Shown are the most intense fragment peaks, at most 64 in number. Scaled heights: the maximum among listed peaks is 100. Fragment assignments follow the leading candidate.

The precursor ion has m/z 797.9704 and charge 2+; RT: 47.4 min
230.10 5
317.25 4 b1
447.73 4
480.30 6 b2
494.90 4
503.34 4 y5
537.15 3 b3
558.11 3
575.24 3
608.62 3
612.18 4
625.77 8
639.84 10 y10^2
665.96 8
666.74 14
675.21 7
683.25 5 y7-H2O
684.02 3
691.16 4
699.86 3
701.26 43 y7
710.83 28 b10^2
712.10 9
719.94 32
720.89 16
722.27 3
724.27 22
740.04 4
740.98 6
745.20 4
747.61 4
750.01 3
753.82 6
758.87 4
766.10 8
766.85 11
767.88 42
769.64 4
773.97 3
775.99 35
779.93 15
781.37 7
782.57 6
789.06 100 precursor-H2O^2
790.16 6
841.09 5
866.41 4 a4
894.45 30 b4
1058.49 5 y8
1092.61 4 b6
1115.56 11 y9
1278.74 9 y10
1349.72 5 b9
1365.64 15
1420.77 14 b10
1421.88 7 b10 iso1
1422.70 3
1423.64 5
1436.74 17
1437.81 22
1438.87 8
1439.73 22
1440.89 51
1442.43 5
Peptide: [TMT6plex]-SYGK[TMT6plex]PTGTVAR [0.99]
Modifications: a TMT 6/10/11-plex tag on the N-terminus and a TMT 6/10/11-plex tag on K4; Share of listed intensity explained: 38%; Termini: one end was not made by the enzyme; Order taken from the database: P5-T6, G7-V9

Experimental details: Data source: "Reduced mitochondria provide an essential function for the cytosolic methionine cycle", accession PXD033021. The sample derives from Paratrimastix pyriformis. Peptides were generated by digestion with trypsin. Precursors were fragmented using CID; instrument: Orbitrap Fusion. The fragment scans are low resolution (about ±0.5 m/z).